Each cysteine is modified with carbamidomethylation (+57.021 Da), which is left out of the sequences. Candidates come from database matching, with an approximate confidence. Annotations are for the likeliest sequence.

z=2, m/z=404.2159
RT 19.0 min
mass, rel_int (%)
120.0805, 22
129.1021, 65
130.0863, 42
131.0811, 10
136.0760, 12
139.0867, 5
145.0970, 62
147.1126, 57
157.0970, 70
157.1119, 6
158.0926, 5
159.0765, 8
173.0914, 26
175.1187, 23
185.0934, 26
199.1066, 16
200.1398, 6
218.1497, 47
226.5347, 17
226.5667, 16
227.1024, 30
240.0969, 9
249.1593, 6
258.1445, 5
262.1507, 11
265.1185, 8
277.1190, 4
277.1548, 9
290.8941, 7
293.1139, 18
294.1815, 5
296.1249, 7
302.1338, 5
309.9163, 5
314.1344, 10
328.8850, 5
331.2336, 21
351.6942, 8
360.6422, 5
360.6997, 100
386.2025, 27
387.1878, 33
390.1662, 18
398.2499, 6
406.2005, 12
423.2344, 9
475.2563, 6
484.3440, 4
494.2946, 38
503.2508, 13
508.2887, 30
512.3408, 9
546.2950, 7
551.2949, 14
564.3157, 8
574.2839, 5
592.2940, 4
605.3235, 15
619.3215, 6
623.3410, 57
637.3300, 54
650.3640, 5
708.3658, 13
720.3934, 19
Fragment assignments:
ion	m/z
y1-H2O	129.1021
y1-NH3	130.0863
Imm-Y	136.0760
y1	147.1126
a2	157.0970
b2	185.0934
internal PE-CO	199.1066
y2-H2O	200.1398
y2	218.1497
internal PE	227.1024
internal YL-CO	249.1593
internal EY-CO	265.1185
internal YL	277.1548
internal EY	293.1139
b3-H2O	296.1249
b3	314.1344
y3	331.2336
y6-H2O++	351.6942
y6++	360.6997
internal PEY	390.1662
y4	494.2946
internal PEYL	503.2508
internal PEYLA	574.2839
y5-H2O	605.3235
y5	623.3410
y6	720.3934
Likeliest peptide: SPEYLAK
Certainty: 99%
Alternatives: none
Mods: none
Calculated monoisotopic mass: 806.4174 Da
Mass error: -0.2 ppm
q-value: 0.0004
Measured neutral mass: 806.417 Da

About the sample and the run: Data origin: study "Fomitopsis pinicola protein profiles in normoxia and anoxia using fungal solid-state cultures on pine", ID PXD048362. Sample organism: Fomitopsis pinicola. The sample was digested using trypsin. Data were collected on Orbitrap Exploris 480.